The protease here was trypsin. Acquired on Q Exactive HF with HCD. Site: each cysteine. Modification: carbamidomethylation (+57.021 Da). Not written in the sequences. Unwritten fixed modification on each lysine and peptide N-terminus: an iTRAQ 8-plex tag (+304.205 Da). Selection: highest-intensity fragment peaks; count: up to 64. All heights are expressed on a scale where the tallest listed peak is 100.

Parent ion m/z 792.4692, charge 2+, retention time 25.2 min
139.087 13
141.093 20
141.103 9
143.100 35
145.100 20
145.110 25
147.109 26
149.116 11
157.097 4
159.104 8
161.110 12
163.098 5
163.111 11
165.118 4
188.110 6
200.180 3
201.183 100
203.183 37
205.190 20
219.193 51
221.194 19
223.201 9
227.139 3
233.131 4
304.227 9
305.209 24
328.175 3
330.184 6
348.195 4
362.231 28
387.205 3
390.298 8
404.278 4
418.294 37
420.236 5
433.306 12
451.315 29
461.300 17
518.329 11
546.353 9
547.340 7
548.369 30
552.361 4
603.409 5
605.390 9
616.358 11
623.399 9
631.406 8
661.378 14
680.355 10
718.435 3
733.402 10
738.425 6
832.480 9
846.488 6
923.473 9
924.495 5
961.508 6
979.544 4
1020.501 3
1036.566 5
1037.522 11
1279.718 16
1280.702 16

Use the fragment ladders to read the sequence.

For precursor m/z 792.4692 and charge 2+: neutral mass 1582.924 Da.

y series, C-terminal residue first, counted from water plus a proton (19.018):
y1 451.315: +432.297 = K(+304.21)
y2 548.369: +97.054 = P
y3 605.390: +57.021 = G
MH+ minus the last y ion: 978.54 = a stretch of undetermined residues

b series read N-terminus first; origin at a proton (1.007):
b1 362.231: +361.224 = G with the terminal +304.21
b2 461.300: +99.069 = V
b4 631.406: +170.106 = tentatively A + V, or G + L/I, order unknown
b5 718.435: +87.029 = S
b6 832.480: +114.045 = N
b7 979.544: +147.064 = F
b8 1036.566: +57.022 = G
MH+ - H2O - last b ion: 529.35 = tentatively K(+304.21) + P, order unknown

Putting the steps together: GV<170.106>SNFGPK. This is not a full sequence.

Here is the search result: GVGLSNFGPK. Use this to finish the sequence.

Gap 170.106 -> GL (170.106)
The whole peptide comes to 1582.929 Da, against 1582.924 measured.

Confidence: 99%
Peak annotations: 305.21 intact tag; 362.23 b1+; 433.31 a2+; 451.32 y1+; 461.30 b2+; 548.37 y2+; 603.41 a4+; 605.39 y3+; 631.41 b4+; 718.44 b5+; 832.48 b6+; 979.54 b7+; 1036.57 b8+